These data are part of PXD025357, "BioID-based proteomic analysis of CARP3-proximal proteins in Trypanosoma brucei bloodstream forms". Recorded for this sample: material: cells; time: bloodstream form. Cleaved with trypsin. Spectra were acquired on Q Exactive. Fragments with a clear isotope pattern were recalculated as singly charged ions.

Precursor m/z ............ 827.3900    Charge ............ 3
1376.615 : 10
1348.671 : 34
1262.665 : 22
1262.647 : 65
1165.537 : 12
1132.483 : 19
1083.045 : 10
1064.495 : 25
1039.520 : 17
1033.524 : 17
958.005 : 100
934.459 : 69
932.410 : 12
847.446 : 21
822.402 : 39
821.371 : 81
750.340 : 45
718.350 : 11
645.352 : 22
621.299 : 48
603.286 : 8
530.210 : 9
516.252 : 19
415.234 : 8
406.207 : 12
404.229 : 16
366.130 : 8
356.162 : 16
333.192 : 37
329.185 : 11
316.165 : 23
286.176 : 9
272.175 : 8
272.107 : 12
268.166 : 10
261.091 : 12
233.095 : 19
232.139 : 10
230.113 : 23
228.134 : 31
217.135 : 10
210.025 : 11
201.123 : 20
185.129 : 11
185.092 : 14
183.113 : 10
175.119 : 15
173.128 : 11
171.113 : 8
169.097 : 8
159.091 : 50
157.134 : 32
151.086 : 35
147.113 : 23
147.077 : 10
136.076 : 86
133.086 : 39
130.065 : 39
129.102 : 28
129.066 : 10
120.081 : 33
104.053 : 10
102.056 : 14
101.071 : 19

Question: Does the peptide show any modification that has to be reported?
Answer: No.

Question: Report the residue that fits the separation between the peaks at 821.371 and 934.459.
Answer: The interval measures 113.088 and matches leucine or isoleucine (L/I), residue mass 113.084.

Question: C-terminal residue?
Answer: The residue is arginine (R).

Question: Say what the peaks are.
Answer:
- 175.119: y1 +R
- 232.139: y2 +G
- 406.207: y4 +SS
- 621.299: y6 +SQ
- 750.340: y7 +E
- 821.371: y8 +A
- 934.459: y9 +L
- 1033.524: y10 +V
- 1348.671: y13 +PFA
- 261.091: b2 +EM
- 516.252: b5 +LAA
- 603.286: b6 +S
- 1132.483: b11
- 1376.615: b13 +PF
- 151.086: y3-H2O(2+)
- 356.162: b3-H2O
- 102.056: a1
- 233.095: a2
- 230.113: AAS internal
- 316.165: PFA internal
- 415.234: PFAV internal
- 530.210: PSDTE internal
- 101.071: immonium Q
- 104.053: immonium M
- 120.081: immonium F

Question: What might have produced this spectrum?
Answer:
- EMLAASPSDTEPFAVLAESQSSGR, probability 99%

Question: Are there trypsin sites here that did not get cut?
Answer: No, none.

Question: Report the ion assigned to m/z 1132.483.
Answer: Ion b11 is the peak at m/z 1132.483: the first 11 residues (EMLAASPSDTE), charge 1+.